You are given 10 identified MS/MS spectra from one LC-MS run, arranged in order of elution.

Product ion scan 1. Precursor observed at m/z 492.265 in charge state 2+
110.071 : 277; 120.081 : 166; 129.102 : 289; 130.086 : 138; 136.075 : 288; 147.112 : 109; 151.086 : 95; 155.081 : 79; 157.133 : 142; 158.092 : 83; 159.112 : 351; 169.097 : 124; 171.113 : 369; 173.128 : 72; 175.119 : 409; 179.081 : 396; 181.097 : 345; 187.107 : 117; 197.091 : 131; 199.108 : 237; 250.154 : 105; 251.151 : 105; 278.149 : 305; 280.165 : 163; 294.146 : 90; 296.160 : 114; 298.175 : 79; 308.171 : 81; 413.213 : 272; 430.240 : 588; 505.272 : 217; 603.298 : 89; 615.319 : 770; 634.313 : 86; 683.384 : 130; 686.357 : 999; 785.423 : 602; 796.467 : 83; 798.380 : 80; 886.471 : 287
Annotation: 175.119 y1 +R | 430.240 y4 +PSA | 615.319 y6 +GQ | 686.357 y7 +A | 785.423 y8 +V | 886.471 y9 +T | 199.108 b2 +PT | 298.175 b3 +V | 158.092 y1-NH3 | 413.213 y4-NH3 | 181.097 b2-H2O | 280.165 b3-H2O | 634.313 b7-NH3 | 171.113 a2
Peptide call: PTVAGQPSAR (high)
Molecular formula: C41H70N14O14; Theoretical neutral mass: 982.5196 Da; Share of listed intensity explained: 56%; Order taken from the database: G5-Q6, P7-A9

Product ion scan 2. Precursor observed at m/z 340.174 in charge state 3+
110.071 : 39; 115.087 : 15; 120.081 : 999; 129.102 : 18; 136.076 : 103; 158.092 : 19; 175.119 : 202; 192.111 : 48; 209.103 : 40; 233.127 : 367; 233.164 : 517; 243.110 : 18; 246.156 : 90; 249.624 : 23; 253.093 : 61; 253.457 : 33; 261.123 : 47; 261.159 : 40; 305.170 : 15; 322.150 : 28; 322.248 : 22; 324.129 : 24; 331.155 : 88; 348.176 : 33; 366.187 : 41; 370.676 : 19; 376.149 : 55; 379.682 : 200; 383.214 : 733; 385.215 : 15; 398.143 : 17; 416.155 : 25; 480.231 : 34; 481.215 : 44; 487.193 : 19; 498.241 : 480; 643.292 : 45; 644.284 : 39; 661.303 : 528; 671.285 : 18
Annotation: 175.119 y1 +R | 246.156 y2 +A | 383.214 y3 +H | 192.111 y3^2+ | 498.241 y4 +D | 249.624 y4^2+ | 661.303 y5 +Y | 331.155 y5^2+ | 379.682 y6^2+ +P | 253.457 y6^3+ | 261.159 b2 +FL | 158.092 y1-NH3 | 366.187 y3-NH3 | 480.231 y4-H2O | 481.215 y4-NH3 | 643.292 y5-H2O | 644.284 y5-NH3 | 322.150 y5-H2O^2+ | 370.676 y6-H2O^2+ | 233.164 a2 | 209.103 int. HA | 233.127 int. PY-CO | 253.093 int. DH | 261.123 int. PY | 324.129 int. DHA | 376.149 int. PYD | 416.155 int. YDH | 487.193 int. YDHA | 110.071 immonium H | 120.081 immonium F | 136.076 immonium Y
Peptide call: FLPYDHAR (high)
Molecular formula: C48H67N13O12; Theoretical neutral mass: 1017.5032 Da; Share of listed intensity explained: 97%; Order taken from the database: F1-L2

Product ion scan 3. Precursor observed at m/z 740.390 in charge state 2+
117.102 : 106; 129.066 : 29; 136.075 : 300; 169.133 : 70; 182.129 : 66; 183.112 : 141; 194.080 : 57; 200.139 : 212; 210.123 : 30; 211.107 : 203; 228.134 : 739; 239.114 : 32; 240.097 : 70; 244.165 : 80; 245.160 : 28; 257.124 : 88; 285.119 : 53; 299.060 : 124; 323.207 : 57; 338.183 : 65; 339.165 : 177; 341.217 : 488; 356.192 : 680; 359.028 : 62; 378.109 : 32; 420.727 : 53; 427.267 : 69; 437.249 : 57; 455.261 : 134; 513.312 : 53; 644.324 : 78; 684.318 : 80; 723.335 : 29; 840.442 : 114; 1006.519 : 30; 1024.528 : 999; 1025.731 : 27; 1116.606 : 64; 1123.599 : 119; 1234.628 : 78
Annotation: 244.165 y2 +PK | 341.217 y3 +P | 644.324 y6 +SSE | 840.442 y8 +PV | 420.727 y8^2+ | 1024.528 y10 +PS | 1123.599 y11 +V | 228.134 b2 +VQ | 356.192 b3 +Q | 455.261 b4 +V | 323.207 y3-H2O | 1006.519 y10-H2O | 1234.628 y12-NH3 | 210.123 b2-H2O | 211.107 b2-NH3 | 338.183 b3-H2O | 339.165 b3-NH3 | 437.249 b4-H2O | 200.139 a2 | 427.267 a4 | 257.124 int. QQ
Peptide call: VQQVPSPVSSEPPK isolated at M+1 (fairly high)
Molecular formula: C65H107N17O22; Theoretical neutral mass: 1477.7777 Da; Share of listed intensity explained: 76%; Order taken from the database: V1-Q2, P5-S6, P7-V8, S9-E11, P13-K14

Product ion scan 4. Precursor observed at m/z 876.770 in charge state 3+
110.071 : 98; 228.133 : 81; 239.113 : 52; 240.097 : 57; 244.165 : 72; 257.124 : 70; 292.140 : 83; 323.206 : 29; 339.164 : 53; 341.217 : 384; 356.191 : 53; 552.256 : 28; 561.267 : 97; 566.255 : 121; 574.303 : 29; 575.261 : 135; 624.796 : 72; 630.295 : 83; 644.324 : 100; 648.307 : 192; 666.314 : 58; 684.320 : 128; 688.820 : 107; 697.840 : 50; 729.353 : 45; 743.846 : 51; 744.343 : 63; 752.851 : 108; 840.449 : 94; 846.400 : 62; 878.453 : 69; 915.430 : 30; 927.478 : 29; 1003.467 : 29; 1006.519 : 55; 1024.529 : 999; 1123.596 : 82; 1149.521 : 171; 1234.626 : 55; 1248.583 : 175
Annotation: 244.165 y2 +PK | 341.217 y3 +P | 644.324 y6 +SSE | 840.449 y8 +PV | 927.478 y9 +S | 1024.529 y10 +P | 1123.596 y11 +V | 292.140 b3 +PGH | 648.307 b7 | 846.400 b9 +PT | 1149.521 b12 +SSE | 575.261 b12^2+ | 1248.583 b13 +V | 624.796 b13^2+ | 688.820 b14^2+ +Q | 752.851 b15^2+ +Q | 323.206 y3-H2O | 1006.519 y10-H2O | 1234.626 y12-NH3 | 630.295 b7-H2O | 915.430 b10-H2O | 566.255 b12-H2O^2+ | 743.846 b15-H2O^2+ | 744.343 b15-NH3^2+ | 228.133 int. VQ | 257.124 int. QQ | 356.191 int. VQQ | 110.071 immonium H
Peptide call: PGHPTASPTSSEVQQVPSPVSSEPPK isolated at M+1 (fairly high)
Molecular formula: C113H179N31O41; Theoretical neutral mass: 2626.2875 Da; Share of listed intensity explained: 84%; Order taken from the database: P1-H3, P4-S7, P8-T9, S10-E12, P19-V20, S21-E23, P25-K26

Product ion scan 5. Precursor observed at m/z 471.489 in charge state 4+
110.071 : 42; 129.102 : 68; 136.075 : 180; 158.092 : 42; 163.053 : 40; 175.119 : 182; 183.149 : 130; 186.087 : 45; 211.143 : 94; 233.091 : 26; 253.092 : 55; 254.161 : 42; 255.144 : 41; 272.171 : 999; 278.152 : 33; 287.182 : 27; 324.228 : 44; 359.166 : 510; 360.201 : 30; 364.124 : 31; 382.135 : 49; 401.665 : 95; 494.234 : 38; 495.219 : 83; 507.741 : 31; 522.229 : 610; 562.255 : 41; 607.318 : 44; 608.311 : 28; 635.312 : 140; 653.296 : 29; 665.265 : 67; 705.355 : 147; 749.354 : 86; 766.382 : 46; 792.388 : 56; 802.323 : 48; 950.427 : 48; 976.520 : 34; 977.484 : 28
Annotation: 175.119 y1 +R | 272.171 y2 +P | 653.296 y5 +EHD | 766.382 y6 +I | 976.520 y8 +PI | 359.166 b3 +RSD | 522.229 b4 +Y | 635.312 b5 +I | 749.354 b6 +N | 158.092 y1-NH3 | 254.161 y2-H2O | 255.144 y2-NH3 | 607.318 b11-NH3^2+ | 494.234 a4 | 183.149 int. PI-CO | 186.087 int. NA | 211.143 int. PI | 253.092 int. HD | 324.228 int. PII | 364.124 int. EHD-H2O | 382.135 int. EHD | 495.219 int. IEHD | 705.355 int. PIIEHD | 110.071 immonium H | 136.075 immonium Y
Peptide call: RSDYINASPIIEHDPR (high)
Molecular formula: C81H127N25O27; Theoretical neutral mass: 1881.9333 Da; Share of listed intensity explained: 85%; Order taken from the database: R1-D3, A7-S8, P9-I10, E12-D14

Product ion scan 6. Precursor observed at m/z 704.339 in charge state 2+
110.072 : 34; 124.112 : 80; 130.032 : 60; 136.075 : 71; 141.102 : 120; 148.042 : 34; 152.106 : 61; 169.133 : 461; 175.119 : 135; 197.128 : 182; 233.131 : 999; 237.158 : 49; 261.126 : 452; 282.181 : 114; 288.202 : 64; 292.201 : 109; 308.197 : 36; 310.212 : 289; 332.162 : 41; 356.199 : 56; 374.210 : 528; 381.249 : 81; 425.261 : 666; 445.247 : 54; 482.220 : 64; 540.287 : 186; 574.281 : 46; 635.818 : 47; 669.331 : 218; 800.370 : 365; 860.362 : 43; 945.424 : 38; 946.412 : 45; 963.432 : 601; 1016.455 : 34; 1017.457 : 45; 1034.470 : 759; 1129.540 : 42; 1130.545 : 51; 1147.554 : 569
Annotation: 175.119 y1 +R | 288.202 y2 +L | 425.261 y3 +H | 540.287 y4 +D | 669.331 y5 +E | 800.370 y6 +M | 963.432 y7 +Y | 482.220 y7^2+ | 1034.470 y8 +A | 1147.554 y9 +L | 574.281 y9^2+ | 261.126 b2 +M[+15.9949]I | 374.210 b3 +L | 445.247 b4 +A | 945.424 y7-H2O | 946.412 y7-NH3 | 1016.455 y8-H2O | 1129.540 y9-H2O | 197.128 b2-CH4SO | 310.212 b3-CH4SO | 356.199 b3-H2O | 381.249 b4-CH4SO | 233.131 a2 | 110.072 immonium H | 136.075 immonium Y | 1130.545 y9-H2O isotope
Peptide call: M[+15.9949]ILAYMEDHLR (high)
Molecular formula: C61H98N16O18S2; Theoretical neutral mass: 1406.6686 Da; Share of listed intensity explained: 84%; Order taken from the database: M1-I2

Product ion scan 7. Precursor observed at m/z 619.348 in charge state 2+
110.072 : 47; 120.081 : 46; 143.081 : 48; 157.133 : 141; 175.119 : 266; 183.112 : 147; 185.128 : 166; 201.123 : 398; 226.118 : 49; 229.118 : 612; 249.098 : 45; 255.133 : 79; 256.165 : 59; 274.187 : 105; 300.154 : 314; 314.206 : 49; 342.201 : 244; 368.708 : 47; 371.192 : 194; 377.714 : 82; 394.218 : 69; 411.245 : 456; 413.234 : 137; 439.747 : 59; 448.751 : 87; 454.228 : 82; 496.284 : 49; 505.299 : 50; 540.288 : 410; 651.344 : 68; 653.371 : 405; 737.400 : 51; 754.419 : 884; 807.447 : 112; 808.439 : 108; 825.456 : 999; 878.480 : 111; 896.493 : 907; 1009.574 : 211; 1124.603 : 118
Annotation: 175.119 y1 +R | 274.187 y2 +V | 411.245 y3 +H | 540.288 y4 +E | 653.371 y5 +L | 754.419 y6 +T | 377.714 y6^2+ | 825.456 y7 +A | 896.493 y8 +A | 448.751 y8^2+ | 1009.574 y9 +I | 1124.603 y10 +D | 229.118 b2 +ID | 342.201 b3 +I | 413.234 b4 +A | 394.218 y3-NH3 | 737.400 y6-NH3 | 368.708 y6-H2O^2+ | 807.447 y7-H2O | 878.480 y8-H2O | 439.747 y8-H2O^2+ | 496.284 y9-H2O^2+ | 201.123 a2 | 314.206 a3 | 143.081 int. AA | 157.133 int. IA-CO | 185.128 int. IA | 256.165 int. IAA | 300.154 int. DIA | 371.192 int. DIAA | 110.072 immonium H
Peptide call: IDIAATLEHVR (high)
Molecular formula: C54H92N16O17; Theoretical neutral mass: 1236.6826 Da; Share of listed intensity explained: 92%; Order taken from the database: none

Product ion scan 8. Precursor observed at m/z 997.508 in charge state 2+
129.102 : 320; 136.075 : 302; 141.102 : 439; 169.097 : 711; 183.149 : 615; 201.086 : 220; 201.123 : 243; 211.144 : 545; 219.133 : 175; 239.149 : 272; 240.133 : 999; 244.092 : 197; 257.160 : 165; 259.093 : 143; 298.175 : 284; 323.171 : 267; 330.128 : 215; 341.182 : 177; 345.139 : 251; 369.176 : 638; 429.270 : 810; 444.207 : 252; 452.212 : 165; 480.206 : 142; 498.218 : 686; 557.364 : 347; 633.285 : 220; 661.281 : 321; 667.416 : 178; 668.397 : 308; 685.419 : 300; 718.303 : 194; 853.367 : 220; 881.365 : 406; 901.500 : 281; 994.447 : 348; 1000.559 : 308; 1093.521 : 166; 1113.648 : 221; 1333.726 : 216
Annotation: 219.133 y2 +SL | 429.270 y4 +PL | 557.364 y5 +K | 685.419 y6 +Q | 901.500 y8 +TD | 1000.559 y9 +V | 1113.648 y10 +I | 1333.726 y12 +GY | 169.097 b2 +PA | 240.133 b3 +A | 369.176 b4 +E | 498.218 b5 +E | 661.281 b6 +Y | 718.303 b7 +G | 881.365 b8 +Y | 994.447 b9 +I | 1093.521 b10 +V | 201.123 y2-H2O | 667.416 y6-H2O | 668.397 y6-NH3 | 480.206 b5-H2O | 141.102 a2 | 341.182 a4 | 633.285 a6 | 853.367 a8 | 183.149 int. PL-CO | 201.086 int. AE | 211.144 int. PL | 244.092 int. DQ | 257.160 int. QK | 259.093 int. EE | 298.175 int. PLS | 330.128 int. AEE | 345.139 int. TDQ | 444.207 int. VTDQ | 136.075 immonium Y
Peptide call: PAAEEYGYIVTDQKPLSL (high)
Molecular formula: C91H140N20O30; Theoretical neutral mass: 1993.0044 Da; Share of listed intensity explained: 92%; Order taken from the database: P1-A2, T11-D12, P15-L16, S17-L18

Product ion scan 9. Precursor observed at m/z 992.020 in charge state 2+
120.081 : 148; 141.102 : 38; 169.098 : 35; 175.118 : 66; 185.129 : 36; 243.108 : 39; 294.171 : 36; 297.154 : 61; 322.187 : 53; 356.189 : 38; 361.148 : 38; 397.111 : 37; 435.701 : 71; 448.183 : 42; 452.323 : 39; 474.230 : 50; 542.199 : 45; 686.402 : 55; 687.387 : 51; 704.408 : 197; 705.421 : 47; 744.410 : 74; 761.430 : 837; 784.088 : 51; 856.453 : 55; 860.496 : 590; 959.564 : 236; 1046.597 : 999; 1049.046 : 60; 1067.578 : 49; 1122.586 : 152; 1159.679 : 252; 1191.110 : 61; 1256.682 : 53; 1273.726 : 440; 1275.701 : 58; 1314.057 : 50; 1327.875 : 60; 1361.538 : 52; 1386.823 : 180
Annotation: 175.118 y1 +R | 322.187 y2 +F | 704.408 y6 | 761.430 y7 +G | 860.496 y8 +V | 959.564 y9 +V | 1046.597 y10 +S | 1159.679 y11 +I | 1273.726 y12 +N | 686.402 y6-H2O | 687.387 y6-NH3 | 744.410 y7-NH3 | 141.102 int. PA-CO | 169.098 int. PA | 185.129 int. AL | 120.081 immonium F
Peptide call: MSSGSFINISVVGPALTFR (high)
Molecular formula: C89H143N23O26S; Theoretical neutral mass: 1982.0295 Da; Share of listed intensity explained: 74%; Order taken from the database: M1-I7, P14-T17

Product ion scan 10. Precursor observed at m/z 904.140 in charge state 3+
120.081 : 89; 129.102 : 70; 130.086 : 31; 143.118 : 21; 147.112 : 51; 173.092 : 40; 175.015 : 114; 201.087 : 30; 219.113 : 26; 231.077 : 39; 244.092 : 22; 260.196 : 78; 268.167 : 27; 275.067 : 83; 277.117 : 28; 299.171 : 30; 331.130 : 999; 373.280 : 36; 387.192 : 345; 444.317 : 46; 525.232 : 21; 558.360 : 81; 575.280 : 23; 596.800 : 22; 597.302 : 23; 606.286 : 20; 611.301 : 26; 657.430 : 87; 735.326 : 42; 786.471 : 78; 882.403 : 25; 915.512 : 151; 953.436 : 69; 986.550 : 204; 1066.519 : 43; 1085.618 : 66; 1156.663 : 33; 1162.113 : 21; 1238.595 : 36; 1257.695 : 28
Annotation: 147.112 y1 +K | 260.196 y2 +L | 373.280 y3 +I | 444.317 y4 +A | 558.360 y5 +N | 657.430 y6 +V | 786.471 y7 +E | 915.512 y8 +E | 986.550 y9 +A | 1085.618 y10 +V | 1156.663 y11 +A | 1257.695 y12 +T | 129.102 y1-H2O | 130.086 y1-NH3 | 299.171 int. NAI | 120.081 immonium F
Peptide call: MVQTKEQFEFALTAVAEEVNAILK isolated at M+1 (fairly high)
Molecular formula: C122H197N29O38S; Theoretical neutral mass: 2708.4095 Da; Share of listed intensity explained: 35%; Order taken from the database: M1-L12

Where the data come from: Biological source: Homo sapiens. Fragmentation by HCD.